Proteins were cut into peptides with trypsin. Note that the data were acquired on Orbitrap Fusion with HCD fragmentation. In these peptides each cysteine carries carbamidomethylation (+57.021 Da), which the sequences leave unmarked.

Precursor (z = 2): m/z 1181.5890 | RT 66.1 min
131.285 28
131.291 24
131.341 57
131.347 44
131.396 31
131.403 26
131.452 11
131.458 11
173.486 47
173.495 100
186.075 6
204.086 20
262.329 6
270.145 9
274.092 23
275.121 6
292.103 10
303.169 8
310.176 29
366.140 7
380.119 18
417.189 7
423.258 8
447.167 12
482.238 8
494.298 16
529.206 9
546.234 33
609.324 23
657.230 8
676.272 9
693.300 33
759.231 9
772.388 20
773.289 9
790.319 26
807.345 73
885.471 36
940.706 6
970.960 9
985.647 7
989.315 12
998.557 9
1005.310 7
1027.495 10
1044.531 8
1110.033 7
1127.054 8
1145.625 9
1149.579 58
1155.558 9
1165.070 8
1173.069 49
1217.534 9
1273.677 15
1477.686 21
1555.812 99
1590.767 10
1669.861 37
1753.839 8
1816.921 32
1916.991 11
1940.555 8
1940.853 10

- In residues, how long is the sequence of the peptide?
  It has 21 residues.

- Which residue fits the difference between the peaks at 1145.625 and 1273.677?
  Between the peaks lies a gap of 128.052, matching glutamine (Q), for which the residue mass is 128.059.

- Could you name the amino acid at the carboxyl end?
  Residue: lysine (K).

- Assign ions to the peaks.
  310.18 [y2], 423.26 [y3], 494.30 [y4], 609.32 [y5], 772.39 [y6], 885.47 [y7], 998.56 [y8], 1145.63 [y9], 1273.68 [y10], 1555.81 [y13], 1669.86 [y14], 1816.92 [y15], 447.17 [b5], 546.23 [b6], 693.30 [b7], 807.35 [b8], 1217.53 [b12], 1477.69 [b14], 1590.77 [b15], 1753.84 [b16], 482.24 [b6-CH4SO], 529.21 [b6-NH3], 676.27 [b7-NH3], 790.32 [b8-NH3], 1149.58 [p-CH4SO(2+)], 1173.07 [p-NH3(2+)]

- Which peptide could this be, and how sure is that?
  #1 M[Oxidation]GAGNVFNPGQQFILYDAIYK (0.99)

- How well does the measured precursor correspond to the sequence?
  The expected m/z is 1181.5805, making the error +7.2 ppm.